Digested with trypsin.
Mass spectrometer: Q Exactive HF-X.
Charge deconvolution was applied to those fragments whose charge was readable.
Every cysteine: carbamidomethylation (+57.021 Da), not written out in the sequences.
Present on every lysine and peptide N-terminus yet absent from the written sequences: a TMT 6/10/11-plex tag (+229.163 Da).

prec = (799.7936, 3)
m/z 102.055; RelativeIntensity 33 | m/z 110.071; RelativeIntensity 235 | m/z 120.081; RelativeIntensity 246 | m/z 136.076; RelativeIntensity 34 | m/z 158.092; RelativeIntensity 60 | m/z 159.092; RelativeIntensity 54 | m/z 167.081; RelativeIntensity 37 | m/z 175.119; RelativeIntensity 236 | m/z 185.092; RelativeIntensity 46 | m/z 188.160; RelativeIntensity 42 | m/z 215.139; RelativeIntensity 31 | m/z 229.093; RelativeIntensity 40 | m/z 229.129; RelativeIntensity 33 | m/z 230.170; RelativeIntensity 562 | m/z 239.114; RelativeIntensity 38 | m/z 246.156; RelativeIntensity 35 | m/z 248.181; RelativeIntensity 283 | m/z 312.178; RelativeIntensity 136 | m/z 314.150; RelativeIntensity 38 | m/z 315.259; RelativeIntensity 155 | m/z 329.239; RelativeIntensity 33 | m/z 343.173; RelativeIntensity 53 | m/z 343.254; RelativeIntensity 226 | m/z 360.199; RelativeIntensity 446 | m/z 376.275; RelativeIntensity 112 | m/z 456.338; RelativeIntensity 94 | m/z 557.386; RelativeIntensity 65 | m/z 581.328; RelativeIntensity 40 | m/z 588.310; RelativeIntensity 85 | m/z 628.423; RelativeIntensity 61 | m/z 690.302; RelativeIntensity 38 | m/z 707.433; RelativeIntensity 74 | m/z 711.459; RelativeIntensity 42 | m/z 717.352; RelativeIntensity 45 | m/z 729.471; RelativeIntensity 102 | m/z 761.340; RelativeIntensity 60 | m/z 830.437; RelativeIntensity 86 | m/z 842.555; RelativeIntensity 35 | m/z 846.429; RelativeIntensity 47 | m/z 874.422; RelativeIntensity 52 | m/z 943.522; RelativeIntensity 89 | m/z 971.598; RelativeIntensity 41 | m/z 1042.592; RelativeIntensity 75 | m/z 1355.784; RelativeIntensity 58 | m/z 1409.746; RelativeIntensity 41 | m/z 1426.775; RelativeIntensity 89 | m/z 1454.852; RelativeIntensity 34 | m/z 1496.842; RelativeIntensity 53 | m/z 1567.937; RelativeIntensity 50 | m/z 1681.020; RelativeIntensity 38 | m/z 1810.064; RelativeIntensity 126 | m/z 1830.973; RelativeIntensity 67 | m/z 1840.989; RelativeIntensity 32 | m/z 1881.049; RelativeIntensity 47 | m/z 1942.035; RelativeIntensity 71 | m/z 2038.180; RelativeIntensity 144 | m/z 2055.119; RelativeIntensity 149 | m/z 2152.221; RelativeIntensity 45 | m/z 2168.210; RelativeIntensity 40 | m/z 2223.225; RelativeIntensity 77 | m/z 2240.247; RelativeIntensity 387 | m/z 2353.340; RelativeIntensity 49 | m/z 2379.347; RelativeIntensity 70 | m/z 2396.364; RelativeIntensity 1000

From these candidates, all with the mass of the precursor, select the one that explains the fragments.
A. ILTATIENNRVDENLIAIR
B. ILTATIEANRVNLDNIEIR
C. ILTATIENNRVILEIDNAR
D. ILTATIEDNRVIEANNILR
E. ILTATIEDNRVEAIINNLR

(C)

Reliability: 99%
Fragment matches: 230.170 whole tag, 360.199 y3, 175.119 y1, 343.254 b1, 315.259 a1, 2055.119 y18, 2038.180 b16, 1810.064 b14, 729.471 b5, 456.338 b2, 1426.775 y12, 943.522 y8, 830.437 y7, 588.310 y5, 1042.592 y9, 1942.035 y17, 557.386 b3, 628.423 b4, 158.092 y1-NH3, 1355.784 b10, 343.173 y3-NH3, 1567.937 b12, 2152.221 b17, 717.352 y6, 711.459 b5-H2O, 1409.746 y12-NH3, 971.598 b7, 229.093 internal-NN, 1681.020 b13, 246.156 y2, 842.555 b6, 1454.852 b11, 102.055 immonium E, 229.129 y2-NH3, 1840.989 y16, 215.139 internal-LT